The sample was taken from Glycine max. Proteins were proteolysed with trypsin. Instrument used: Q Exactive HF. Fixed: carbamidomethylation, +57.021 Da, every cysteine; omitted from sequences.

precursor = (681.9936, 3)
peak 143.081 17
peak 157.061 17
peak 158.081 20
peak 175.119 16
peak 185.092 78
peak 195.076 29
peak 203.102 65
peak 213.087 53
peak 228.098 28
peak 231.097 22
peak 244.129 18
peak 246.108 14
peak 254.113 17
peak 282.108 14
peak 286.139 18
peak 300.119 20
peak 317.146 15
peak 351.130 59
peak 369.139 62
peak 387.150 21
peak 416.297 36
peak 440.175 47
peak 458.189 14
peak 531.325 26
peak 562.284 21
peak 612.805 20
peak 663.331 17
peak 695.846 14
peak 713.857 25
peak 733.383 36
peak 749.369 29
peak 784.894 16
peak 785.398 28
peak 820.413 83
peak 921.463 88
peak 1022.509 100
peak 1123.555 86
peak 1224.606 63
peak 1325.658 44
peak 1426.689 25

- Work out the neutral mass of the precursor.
  2042.959 Da, obtained as 3 × (m/z − 1.00728).

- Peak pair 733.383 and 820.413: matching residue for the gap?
  A residue mass of 87.032, that of serine (S), matches the observed gap of 87.030.

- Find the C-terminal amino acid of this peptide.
  It is arginine (R).

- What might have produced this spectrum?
  ETSSAAATTTTTTSSDDKIR
Estimated probability: 99%

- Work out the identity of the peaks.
  internal AA = 143.08, y1 = 175.12, a2 = 203.10, b2-H2O = 213.09, internal SSA-H2O = 228.10, b2 = 231.10, internal DK = 244.13, internal SSA = 246.11, b3-H2O = 300.12, internal SSAA = 317.15, b4-H2O = 387.15, y3 = 416.30, b5-H2O = 458.19, y4 = 531.33, y10²⁺ = 562.28, y11²⁺ = 612.81, y12²⁺ = 663.33, y13²⁺ = 713.86, y6 = 733.38, y14²⁺ = 749.37, y15²⁺ = 784.89, y15²⁺ iso1 = 785.40, y7 = 820.41, y8 = 921.46, y9 = 1022.51, y10 = 1123.56, y11 = 1224.61, y12 = 1325.66, y13 = 1426.69

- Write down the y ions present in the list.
  y1, y3, y4, y6, y7, y8, y9, y10, y11, y12, y13, y14 and y15.